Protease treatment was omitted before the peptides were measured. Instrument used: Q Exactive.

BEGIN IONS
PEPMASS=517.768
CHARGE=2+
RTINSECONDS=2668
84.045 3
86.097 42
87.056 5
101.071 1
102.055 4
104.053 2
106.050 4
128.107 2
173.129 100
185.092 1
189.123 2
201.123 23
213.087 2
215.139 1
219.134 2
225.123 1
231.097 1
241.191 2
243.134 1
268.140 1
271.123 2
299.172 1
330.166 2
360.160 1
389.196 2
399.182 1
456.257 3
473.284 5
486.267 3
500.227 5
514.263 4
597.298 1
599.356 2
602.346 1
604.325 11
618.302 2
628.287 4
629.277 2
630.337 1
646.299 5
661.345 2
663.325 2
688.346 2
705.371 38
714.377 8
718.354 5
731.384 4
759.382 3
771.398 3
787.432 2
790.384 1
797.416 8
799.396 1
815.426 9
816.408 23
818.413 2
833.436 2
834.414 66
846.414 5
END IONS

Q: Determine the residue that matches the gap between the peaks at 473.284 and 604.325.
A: The gap equals 131.041 and corresponds to methionine (M), which has a residue mass of 131.040.

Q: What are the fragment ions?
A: y2 = 189.12, y4 = 473.28, y5 = 604.33, y6 = 705.37, y7 = 834.41, b2 = 201.12, b3 = 330.17, b6 = 718.35, b7 = 846.41, y3-H2O = 299.17, y4-NH3 = 456.26, y6-NH3 = 688.35, y7-H2O = 816.41, a2 = 173.13, a7 = 818.41, int(ET-H2O) = 213.09, int(LE-CO) = 215.14, int(LE-H2O) = 225.12, int(ET) = 231.10, int(LE) = 243.13, int(TMR) = 389.20, imm E-H2O = 84.05, imm L/I = 86.10, imm Q = 101.07, imm E = 102.06, imm M = 104.05

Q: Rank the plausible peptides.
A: SLETMRQLG
Match confidence: 99%